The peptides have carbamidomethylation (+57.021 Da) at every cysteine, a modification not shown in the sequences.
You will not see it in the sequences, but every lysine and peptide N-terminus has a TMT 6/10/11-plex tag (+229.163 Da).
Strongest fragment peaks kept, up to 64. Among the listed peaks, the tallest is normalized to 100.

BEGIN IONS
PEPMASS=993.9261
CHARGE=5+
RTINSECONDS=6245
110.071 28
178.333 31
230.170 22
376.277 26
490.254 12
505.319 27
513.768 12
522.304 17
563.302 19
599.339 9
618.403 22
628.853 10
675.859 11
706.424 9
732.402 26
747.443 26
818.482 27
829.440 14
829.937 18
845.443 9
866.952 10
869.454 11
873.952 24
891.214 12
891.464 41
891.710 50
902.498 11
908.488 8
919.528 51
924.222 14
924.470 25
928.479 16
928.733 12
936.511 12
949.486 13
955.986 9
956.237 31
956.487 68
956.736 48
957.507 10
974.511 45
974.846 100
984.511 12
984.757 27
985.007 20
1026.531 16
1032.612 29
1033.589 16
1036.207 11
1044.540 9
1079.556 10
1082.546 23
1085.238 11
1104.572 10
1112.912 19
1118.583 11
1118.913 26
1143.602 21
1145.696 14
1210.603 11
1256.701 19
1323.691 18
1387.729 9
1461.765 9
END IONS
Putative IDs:
  MEPENKYLPELMAEKDSLDPSFTHAMQLLTAEIEK (confidence 90%)
Chemical formula: C210[13C]16H362N46[15N]4O67S3 | Bonds covered: 15 of 34 | From protein: KH domain-containing, RNA-binding, signal transduction-associated protein 1 (KHDRBS1, Q07666) | Taxon: Homo sapiens
Peak labels:
y1	376.277
y2	505.319
y3	618.403
y4	747.443
y5	818.482
y6	919.528
y7	1032.612
y8	1145.696
y15++	974.511
b2	490.254
b7++	675.859
b8++	732.402
b10++	845.443
b16+++	869.454
b23+++	1118.583
y6-NH3	902.498
H immonium	110.071
intact tag	230.170
b23+++ M+1	1118.913
Apparently also in the isolation window: VSPETVDSVIMGNVLQSSSDAIYLAR (3+), giving y4 522.304, y6 706.424, y8 908.488, b7 957.507, b8 1044.540, y10 1082.546, b9 1143.602, y11 1210.603, y12 1323.691, b11 1387.729

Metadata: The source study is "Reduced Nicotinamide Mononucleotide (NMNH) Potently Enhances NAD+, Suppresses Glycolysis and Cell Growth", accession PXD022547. The biological material was derived from Homo sapiens. Sample conditions: material: cultured cells. Enzyme: trypsin. MS instrument: Orbitrap Fusion Lumos | fragmentation: HCD.